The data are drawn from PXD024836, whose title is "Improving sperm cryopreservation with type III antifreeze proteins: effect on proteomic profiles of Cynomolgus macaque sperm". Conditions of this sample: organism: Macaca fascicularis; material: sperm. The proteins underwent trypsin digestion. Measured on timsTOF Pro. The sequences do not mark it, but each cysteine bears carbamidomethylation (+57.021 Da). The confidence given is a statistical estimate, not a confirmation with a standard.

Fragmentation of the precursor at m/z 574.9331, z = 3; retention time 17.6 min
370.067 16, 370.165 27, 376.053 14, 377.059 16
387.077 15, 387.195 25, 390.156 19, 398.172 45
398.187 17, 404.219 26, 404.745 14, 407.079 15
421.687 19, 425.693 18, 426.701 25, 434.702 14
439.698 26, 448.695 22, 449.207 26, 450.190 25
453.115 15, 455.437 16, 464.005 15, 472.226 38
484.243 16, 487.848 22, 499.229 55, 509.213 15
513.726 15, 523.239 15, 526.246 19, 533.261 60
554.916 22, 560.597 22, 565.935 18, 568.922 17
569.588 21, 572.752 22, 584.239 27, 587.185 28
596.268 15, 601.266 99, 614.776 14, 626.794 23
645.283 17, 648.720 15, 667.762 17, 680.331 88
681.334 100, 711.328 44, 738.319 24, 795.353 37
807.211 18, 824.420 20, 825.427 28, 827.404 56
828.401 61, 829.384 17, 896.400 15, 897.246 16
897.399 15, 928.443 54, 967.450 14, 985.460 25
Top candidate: RWEEHGTFFETQR, 0.99
PTMs: none | Molecular formula: C77H107N23O23 | Theoretical neutral mass: 1721.7910 Da | Bond coverage: 8 of 12 | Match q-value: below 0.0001 | Order not fixed by the main ion series: R1-E3, T11-R13
Peak labels: 387.20 = y3-NH3, 398.19 = b6^2, 404.22 = y3, 439.70 = b7-H2O^2, 448.70 = b7^2, 472.23 = b3, 484.24 = y8-H2O^2, 513.73 = b8-NH3^2, 533.26 = y4, 568.92 = parent-H2O^3, 584.24 = b4-NH3, 601.27 = b4, 680.33 = y5, 738.32 = b5, 795.35 = b6, 827.40 = y6, 896.40 = b7, 897.40 = b7+i, 928.44 = y7, 967.45 = y8-H2O, 985.46 = y8